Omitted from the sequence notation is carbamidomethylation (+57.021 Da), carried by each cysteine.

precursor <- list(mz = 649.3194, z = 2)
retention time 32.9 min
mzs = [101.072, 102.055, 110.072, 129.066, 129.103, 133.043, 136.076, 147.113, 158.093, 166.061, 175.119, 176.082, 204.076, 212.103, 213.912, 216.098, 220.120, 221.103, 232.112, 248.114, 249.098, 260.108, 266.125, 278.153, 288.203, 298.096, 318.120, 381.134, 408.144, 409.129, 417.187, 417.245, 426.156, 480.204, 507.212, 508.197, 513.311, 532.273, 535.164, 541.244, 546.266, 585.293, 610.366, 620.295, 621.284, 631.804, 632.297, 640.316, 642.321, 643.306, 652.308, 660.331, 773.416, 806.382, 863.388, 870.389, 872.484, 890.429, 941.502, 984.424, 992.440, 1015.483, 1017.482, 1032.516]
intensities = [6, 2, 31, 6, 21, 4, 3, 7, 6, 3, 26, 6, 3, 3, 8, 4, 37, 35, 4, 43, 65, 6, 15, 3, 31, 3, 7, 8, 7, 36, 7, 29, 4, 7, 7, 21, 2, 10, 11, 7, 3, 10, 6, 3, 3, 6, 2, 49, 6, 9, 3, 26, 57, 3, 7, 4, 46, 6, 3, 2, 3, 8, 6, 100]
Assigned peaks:
175.12 y1 +R
288.20 y2 +L
417.25 y3 +E
532.27 y4 +D
660.33 y5 +Q
773.42 y6 +I
872.48 y7 +V
1032.52 y8 +C
585.29 y9++ +H
266.13 b2 +QH
426.16 b3 +C
158.09 y1-NH3
642.32 y5-H2O
643.31 y5-NH3
1015.48 y8-NH3
248.11 b2-H2O
249.10 b2-NH3
408.14 b3-H2O
409.13 b3-NH3
507.21 b4-H2O
508.20 b4-NH3
620.30 b5-H2O
621.28 b5-NH3
863.39 b7-H2O
101.07 a1
640.32 precursor-H2O++
232.11 internal CV-CO
260.11 internal CV
298.10 internal HC
102.06 E immonium
110.07 H immonium
133.04 C(cam) immonium
Shortlist:
  QHCVIQDELR	near certain
Modifications: only the fixed ones | Elemental formula: C53H88N18O18S | Precursor mass error: -0.2 ppm | Matched intensity: 74% | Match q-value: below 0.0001 | Precursor neutral mass: 1296.624 Da

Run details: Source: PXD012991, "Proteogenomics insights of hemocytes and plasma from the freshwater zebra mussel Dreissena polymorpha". The sample is from Dreissena polymorpha. Proteins were subjected to digestion with trypsin. Source instrument: Q Exactive.